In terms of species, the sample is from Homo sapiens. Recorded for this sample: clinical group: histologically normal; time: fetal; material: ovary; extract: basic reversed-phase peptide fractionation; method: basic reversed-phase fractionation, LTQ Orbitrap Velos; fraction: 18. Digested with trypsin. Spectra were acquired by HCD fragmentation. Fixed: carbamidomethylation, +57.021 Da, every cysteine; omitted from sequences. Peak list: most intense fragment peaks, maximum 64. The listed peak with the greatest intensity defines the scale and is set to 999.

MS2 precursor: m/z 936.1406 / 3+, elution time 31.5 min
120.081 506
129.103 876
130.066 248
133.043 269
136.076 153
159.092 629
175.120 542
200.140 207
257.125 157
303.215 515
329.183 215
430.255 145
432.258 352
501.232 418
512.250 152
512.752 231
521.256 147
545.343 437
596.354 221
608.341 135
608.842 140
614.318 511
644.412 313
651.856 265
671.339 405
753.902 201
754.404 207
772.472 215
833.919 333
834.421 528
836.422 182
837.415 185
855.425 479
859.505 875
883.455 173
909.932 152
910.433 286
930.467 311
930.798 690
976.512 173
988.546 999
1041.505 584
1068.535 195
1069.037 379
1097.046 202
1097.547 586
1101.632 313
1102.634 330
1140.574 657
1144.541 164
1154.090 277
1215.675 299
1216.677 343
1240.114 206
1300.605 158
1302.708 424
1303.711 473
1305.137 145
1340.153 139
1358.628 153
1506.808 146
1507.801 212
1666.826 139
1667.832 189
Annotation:
- 175.120: y_1 +R
- 303.215: y_2 +K
- 432.258: y_3 +E
- 545.343: y_4 +L
- 644.412: y_5 +V
- 772.472: y_6 +Q
- 859.505: y_7 +S
- 430.255: y_7++
- 988.546: y_8 +E
- 1101.632: y_9 +L
- 1215.675: y_10 +N
- 608.341: y_10++
- 1302.708: y_11 +S
- 651.856: y_11++
- 1506.808: y_13 +GF
- 753.902: y_13++
- 1666.826: y_14 +C
- 833.919: y_14++
- 883.455: y_15++ +V
- 1068.535: y_18++ +PSW
- 1097.046: y_19++ +G
- 200.140: b_2 +KA
- 329.183: b_3 +E
- 501.232: b_5 +GD
- 614.318: b_6 +L
- 671.339: b_7 +G
- 855.425: b_9 +PS
- 1041.505: b_10 +W
- 521.256: b_10++
- 1140.574: b_11 +V
- 1300.605: b_12 +C
- 909.932: b_17++
- 837.415: b_9-H2O
- 512.250: b_10-H2O++
- 930.467: precursor-NH3+++
- 120.081: imm F
- 133.043: imm C(cam)
- 159.092: imm W
- 608.842: y_10++ iso1
- 754.404: y_13++ iso1
- 834.421: y_14++ iso1
- 910.433: b_17++ iso1
- 930.798: precursor-NH3+++ iso1
- 1069.037: y_18++ iso1
- 1102.634: y_9 iso1
- 1216.677: y_10 iso1
- 1303.711: y_11 iso1
- 1507.801: y_13 iso1
- 1667.832: y_14 iso1
Suggested sequence: KAEGDLGPSWVCGFSNLESQVLEKR
Estimated confidence: firm
Monoisotopic mass: 2805.3756 Da | Protein match: Tubulin-specific chaperone C (TBCC, Q15814) | Protein positions: 173-197 | Species: Homo sapiens | Stretches of unproven order: K1-A2, G4-D5, P8-S9, G13-F14